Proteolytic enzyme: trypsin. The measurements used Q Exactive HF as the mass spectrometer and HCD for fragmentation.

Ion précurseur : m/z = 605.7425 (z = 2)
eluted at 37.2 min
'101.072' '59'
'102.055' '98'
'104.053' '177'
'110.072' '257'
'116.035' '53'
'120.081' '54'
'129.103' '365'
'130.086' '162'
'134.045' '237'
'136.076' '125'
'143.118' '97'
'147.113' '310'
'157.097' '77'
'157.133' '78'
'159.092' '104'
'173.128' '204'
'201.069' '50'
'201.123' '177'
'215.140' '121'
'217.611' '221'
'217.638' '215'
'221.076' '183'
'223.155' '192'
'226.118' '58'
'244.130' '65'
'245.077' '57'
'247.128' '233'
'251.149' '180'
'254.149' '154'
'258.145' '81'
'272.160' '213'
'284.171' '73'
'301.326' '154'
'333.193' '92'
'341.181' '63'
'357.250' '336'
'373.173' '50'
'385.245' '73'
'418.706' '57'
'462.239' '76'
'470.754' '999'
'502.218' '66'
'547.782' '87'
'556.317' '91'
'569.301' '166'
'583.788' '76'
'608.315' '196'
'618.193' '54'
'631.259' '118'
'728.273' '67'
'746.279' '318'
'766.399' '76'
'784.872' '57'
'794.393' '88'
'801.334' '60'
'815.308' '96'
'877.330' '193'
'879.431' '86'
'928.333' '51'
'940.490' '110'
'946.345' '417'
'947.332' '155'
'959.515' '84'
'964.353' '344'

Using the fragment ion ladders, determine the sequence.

From precursor m/z 605.7425 and charge 2+, the neutral mass comes to 1209.470 Da.

For the b series, read from the N-terminus and start from a proton (1.007):
b2 244.130: +243.123 = maybe D + K, or R + S; order not shown
b3 373.173: +129.043 = E
b4 502.218: +129.045 = E
b5 631.259: +129.041 = E
b6 746.279: +115.020 = D
b7 877.330: +131.051 = M
b8 964.353: +87.023 = S
The last b ion falls 228.11 short of MH+ minus water, which corresponds to maybe D + L/I, or E + V; order not shown

Putting the steps together: <243.123>EEEDMS<228.11>. This is not a full sequence.

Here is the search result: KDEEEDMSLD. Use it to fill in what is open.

KD weighs 243.122, for the gap of 243.123.
LD weighs 228.111, for the gap of 228.11.
Peptide mass: 1209.471 Da (calculated).

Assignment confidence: confident
What each peak is:
mz,ion
946.345,b8-18
964.353,b8
746.279,b6
134.045,y1
247.128,y2
877.330,b7
104.053,Imm-M
947.332,b8-17
631.259,b5
102.055,Imm-E
728.273,b6-18
502.218,b4
244.130,b2
226.118,b2-18
116.035,y1-18
373.173,b3